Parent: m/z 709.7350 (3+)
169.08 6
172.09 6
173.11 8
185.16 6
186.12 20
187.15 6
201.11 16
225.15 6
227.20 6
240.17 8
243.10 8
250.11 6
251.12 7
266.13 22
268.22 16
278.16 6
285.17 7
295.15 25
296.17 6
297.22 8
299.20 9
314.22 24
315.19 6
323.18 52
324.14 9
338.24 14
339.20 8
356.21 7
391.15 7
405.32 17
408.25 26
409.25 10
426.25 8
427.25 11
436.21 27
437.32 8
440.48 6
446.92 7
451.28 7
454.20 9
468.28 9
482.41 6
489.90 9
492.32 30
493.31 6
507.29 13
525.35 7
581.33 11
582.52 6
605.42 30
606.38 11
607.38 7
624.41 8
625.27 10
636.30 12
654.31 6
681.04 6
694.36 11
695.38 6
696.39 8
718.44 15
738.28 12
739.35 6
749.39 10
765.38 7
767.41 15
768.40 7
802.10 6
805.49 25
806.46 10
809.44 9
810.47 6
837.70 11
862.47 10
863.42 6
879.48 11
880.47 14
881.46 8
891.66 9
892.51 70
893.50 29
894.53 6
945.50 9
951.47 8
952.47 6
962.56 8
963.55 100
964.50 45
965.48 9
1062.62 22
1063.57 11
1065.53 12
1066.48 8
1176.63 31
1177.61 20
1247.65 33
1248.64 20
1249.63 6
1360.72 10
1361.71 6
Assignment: EGPGLAELLANVASSILSHIK(+8)
Conf.: very high, 99%
Modified residues: a heavy SILAC label on K21; Calculated mass: 2126.1827 Da; Share of listed intensity explained: 65%; Measured neutral mass: 2126.183 Da; Order not fixed by the main ion series: E1-L5, I20-K21
Ions assigned:
169.08 b2-H2O
266.13 b3-H2O
268.22 y2
323.18 b4-H2O
405.32 y3
426.25 a5
436.21 b5-H2O
437.32 b5-H2O isotope
446.92 y8++
454.20 b5
482.41 y9++
492.32 y4
493.31 y4 isotope
507.29 b6-H2O
525.35 b6
605.42 y5
606.38 y5 isotope
624.41 y12++
636.30 b7-H2O
654.31 b7
681.04 y13++
696.39 b15-H2O++
718.44 y6
749.39 b8-H2O
767.41 b8
768.40 b8 isotope
802.10 y15++
805.49 y7
806.46 y7 isotope
809.44 b17-H2O++
837.70 y16++
880.47 b9
881.46 b9 isotope
892.51 y8
893.50 y8 isotope
951.47 b10
952.47 b10 isotope
963.55 y9
964.50 y9 isotope
1062.62 y10
1063.57 y10 isotope
1065.53 b11
1066.48 b11 isotope
1176.63 y11
1177.61 y11 isotope
1247.65 y12
1248.64 y12 isotope
1360.72 y13
1361.71 y13 isotope

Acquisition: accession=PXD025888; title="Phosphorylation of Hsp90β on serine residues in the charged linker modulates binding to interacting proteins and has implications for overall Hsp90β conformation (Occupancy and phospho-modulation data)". Sample species: Homo sapiens. Spectrometer: Orbitrap Fusion. Expect fragment mass errors of up to 0.5 m/z.